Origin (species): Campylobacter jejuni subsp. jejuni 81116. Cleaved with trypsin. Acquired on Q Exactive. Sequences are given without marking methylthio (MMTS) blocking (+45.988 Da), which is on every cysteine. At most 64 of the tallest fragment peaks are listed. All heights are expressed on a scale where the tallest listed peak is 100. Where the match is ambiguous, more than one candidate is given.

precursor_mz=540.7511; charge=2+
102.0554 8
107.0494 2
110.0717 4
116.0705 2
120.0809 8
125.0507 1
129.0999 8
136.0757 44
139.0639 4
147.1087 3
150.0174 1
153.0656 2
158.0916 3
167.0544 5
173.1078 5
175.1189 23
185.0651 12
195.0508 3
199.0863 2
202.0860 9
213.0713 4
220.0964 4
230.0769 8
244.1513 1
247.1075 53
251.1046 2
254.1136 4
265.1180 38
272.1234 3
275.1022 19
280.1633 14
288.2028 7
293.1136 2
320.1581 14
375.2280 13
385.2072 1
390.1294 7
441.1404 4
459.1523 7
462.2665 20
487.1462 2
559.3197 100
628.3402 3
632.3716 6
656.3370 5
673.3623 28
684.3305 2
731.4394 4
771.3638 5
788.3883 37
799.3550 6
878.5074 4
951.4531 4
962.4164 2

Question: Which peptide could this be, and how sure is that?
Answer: EYDNPSSIR
How sure: very high, 99%

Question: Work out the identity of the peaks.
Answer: a1 = 102.0554; immonium Y = 136.0757; y1-NH3 = 158.0916; y1 = 175.1189; int DN = 230.0769; int PSS-H2O = 254.1136; a2 = 265.1180; int PSS = 272.1234; b2-H2O = 275.1022; y5(2+) = 280.1633; y2 = 288.2028; b2 = 293.1136; int PSSI = 385.2072; b3-H2O = 390.1294; y4 = 462.2665; y5 = 559.3197; y6-NH3 = 656.3370; y6 = 673.3623; y7-NH3 = 771.3638; y7 = 788.3883; y8 = 951.4531